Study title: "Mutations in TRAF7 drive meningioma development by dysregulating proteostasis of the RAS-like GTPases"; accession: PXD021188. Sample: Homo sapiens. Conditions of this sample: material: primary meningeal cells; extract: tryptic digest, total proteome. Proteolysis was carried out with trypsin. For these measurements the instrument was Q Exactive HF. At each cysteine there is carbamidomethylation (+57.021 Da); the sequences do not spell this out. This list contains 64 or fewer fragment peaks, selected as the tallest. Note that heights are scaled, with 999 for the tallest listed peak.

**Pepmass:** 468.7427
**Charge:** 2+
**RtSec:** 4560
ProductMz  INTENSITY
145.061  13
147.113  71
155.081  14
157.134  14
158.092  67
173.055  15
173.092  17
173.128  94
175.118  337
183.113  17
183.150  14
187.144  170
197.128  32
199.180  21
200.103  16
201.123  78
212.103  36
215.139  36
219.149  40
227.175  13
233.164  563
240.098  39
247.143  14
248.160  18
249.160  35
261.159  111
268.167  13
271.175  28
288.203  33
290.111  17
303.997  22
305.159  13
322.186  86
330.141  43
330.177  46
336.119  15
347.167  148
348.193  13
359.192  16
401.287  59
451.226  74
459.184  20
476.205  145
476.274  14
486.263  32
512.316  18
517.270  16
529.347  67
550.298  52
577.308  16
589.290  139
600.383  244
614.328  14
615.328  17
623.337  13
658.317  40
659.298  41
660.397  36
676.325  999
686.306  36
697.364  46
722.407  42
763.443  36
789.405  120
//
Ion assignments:
175.118 → y1 +R
347.167 → y3 +GD
476.205 → y4 +E
589.290 → y5 +L
676.325 → y6 +S
789.405 → y7 +L
261.159 → b2 +FL
348.193 → b3 +S
158.092 → y1-NH3
330.141 → y3-NH3
459.184 → y4-NH3
658.317 → y6-H2O
659.298 → y6-NH3
330.177 → b3-H2O
233.164 → a2
145.061 → int. GD-CO
173.055 → int. GD
173.128 → int. LS-CO
183.113 → int. LS-H2O
201.123 → int. LS
Putative peptide: FLSLEGDR (confidence 99%)
Modified residues: none
Chemical formula: C41H65N11O14
Calculated monoisotopic mass: 935.4712 Da
Error: -0.4 ppm
Backbone bonds with an ion: 6 of 7
Measured neutral mass: 935.471 Da